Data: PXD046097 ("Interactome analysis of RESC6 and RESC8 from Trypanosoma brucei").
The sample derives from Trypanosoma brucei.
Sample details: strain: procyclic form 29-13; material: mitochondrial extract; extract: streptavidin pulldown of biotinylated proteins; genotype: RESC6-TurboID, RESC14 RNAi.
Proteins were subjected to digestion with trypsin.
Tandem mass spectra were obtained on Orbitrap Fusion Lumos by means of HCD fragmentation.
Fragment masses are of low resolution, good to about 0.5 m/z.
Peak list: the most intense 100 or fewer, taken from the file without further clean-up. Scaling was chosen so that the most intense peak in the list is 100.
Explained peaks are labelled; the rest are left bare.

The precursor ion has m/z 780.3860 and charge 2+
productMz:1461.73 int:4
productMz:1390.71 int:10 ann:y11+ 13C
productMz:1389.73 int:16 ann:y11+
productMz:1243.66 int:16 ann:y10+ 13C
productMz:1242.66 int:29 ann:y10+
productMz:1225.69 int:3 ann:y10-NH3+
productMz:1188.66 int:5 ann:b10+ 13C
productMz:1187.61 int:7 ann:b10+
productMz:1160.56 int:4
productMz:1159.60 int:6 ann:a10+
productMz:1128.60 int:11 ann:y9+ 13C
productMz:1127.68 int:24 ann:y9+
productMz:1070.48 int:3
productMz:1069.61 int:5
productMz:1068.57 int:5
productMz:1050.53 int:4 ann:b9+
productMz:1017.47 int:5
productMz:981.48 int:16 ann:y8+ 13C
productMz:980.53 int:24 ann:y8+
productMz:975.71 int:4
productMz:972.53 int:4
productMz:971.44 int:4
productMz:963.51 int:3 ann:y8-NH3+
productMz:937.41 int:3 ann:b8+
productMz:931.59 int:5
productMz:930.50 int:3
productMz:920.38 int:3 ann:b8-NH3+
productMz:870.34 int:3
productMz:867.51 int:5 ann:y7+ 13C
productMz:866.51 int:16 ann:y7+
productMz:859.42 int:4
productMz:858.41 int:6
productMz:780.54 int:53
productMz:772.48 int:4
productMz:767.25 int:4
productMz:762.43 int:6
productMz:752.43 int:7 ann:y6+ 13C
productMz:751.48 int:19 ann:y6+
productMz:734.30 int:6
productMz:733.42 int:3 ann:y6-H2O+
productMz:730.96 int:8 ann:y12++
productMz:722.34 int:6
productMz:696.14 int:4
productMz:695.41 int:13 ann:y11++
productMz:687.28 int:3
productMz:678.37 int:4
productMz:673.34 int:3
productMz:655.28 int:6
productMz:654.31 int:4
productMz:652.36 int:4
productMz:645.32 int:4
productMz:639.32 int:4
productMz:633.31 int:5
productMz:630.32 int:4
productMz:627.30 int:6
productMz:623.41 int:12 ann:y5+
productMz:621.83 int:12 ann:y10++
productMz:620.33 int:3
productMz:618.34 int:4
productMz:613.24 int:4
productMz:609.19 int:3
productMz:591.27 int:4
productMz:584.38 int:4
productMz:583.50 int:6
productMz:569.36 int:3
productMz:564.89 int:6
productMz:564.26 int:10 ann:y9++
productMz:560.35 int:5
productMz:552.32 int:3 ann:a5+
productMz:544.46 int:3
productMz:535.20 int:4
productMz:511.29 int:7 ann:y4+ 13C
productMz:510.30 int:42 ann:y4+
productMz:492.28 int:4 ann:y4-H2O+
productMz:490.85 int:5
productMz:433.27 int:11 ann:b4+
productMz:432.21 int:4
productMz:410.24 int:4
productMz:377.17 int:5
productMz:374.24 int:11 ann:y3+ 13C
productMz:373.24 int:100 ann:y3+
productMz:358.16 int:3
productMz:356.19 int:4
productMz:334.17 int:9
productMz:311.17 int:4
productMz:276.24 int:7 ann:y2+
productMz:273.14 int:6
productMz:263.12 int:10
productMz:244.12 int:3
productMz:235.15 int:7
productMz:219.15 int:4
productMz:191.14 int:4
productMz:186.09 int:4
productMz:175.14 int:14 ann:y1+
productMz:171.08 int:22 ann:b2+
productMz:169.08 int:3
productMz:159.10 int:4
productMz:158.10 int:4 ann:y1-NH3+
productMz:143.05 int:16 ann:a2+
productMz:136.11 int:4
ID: VAFDFNDQLHPTR
Conf.: 99%
PTMs: none
Bond coverage: 12 of 12
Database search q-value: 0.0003
Protein match: Enoyl-CoA hydratase/isomerase domain-containing protein (Tb11.01.1910, Q383R4)
Location: 99-111
Protein's organism: Trypanosoma brucei
Neutral mass: 1558.757 Da
Residues the ladder does not order: none